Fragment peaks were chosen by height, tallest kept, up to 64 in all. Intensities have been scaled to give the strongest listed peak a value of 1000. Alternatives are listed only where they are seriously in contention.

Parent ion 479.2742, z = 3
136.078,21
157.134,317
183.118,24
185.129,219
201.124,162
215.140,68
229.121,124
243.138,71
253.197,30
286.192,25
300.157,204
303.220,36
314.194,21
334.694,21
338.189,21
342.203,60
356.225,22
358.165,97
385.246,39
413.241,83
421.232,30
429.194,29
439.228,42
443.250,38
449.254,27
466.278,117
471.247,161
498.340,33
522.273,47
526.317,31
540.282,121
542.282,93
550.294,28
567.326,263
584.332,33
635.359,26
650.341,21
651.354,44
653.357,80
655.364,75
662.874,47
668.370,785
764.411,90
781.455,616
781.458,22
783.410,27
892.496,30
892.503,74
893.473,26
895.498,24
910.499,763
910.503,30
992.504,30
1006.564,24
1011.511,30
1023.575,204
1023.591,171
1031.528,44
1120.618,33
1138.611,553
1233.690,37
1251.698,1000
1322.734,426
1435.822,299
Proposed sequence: LALDIEITTYRK (very high)
Mods: none
Chemical formula: C65H110N16O20
Monoisotopic mass: 1434.8082 Da
Error: -5.2 ppm
Explained intensity: 79%
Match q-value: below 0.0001
Measured neutral mass: 1434.801 Da
Explained peaks: 136.078 imm Y | 157.134 a2 | 185.129 b2 | 201.124 int LD-CO | 215.140 int IT | 229.121 int LD | 243.138 int IE | 286.192 y2-NH3 | 300.157 int ALD | 303.220 y2 | 334.694 y5(2+) | 342.203 int LDI | 358.165 int DIE | 385.246 a4 | 413.241 b4 | 449.254 y3-NH3 | 466.278 y3 | 471.247 int LDIE | 522.273 int TTYR | 526.317 b5 | 550.294 y4-NH3 | 567.326 y4 | 651.354 y5-NH3 | 653.357 y11-NH3(2+) | 655.364 b6 | 668.370 y5 | 781.458 y6 | 892.496 y7-H2O | 893.473 y7-NH3 | 910.499 y7 | 1006.564 y8-NH3 | 1023.591 y8 | 1120.618 y9-H2O | 1138.611 y9 | 1233.690 y10-H2O | 1251.698 y10 | 1322.734 y11 | 1435.822 parent

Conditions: Peptides were produced with trypsin as the protease.